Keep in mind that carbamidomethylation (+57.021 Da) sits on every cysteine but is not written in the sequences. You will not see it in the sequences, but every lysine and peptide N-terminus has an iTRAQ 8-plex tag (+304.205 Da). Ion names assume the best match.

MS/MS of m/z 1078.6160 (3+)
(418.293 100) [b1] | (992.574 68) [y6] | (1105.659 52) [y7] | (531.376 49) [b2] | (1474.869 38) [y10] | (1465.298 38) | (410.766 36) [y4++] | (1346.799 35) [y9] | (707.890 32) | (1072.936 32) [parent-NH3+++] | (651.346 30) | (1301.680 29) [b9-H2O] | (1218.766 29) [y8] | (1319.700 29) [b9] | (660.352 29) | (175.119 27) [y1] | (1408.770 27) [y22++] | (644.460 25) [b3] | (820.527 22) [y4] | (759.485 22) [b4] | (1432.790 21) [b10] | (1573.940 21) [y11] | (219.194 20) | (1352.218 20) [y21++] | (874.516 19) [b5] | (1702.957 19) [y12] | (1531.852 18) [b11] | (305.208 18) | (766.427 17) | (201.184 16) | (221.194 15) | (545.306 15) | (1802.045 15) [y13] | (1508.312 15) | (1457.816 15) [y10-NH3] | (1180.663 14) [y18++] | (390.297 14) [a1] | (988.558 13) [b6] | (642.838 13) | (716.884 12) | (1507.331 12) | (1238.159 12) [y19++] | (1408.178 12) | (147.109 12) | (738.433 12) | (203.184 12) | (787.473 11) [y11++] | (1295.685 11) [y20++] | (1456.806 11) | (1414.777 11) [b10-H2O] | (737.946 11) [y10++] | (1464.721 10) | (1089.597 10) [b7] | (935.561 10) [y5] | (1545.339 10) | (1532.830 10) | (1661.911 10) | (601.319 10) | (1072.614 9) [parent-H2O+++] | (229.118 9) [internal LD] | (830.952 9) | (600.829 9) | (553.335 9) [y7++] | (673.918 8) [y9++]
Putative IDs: {"IILDDNTETIVEVQQLLGDNKVR": 0.99}
Mods: only the fixed ones
Theoretical neutral mass: 3232.8128 Da
Error: +4.1 ppm
Bond coverage: 19 of 22
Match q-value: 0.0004
Neutral mass: 3232.826 Da

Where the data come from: This one is from Phaeodactylum tricornutum. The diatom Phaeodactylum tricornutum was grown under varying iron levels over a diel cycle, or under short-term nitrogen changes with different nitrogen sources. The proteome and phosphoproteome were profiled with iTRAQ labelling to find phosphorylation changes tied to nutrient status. The sample: material: cells. The enzyme used for digestion was trypsin. Source instrument: LTQ Orbitrap Velos.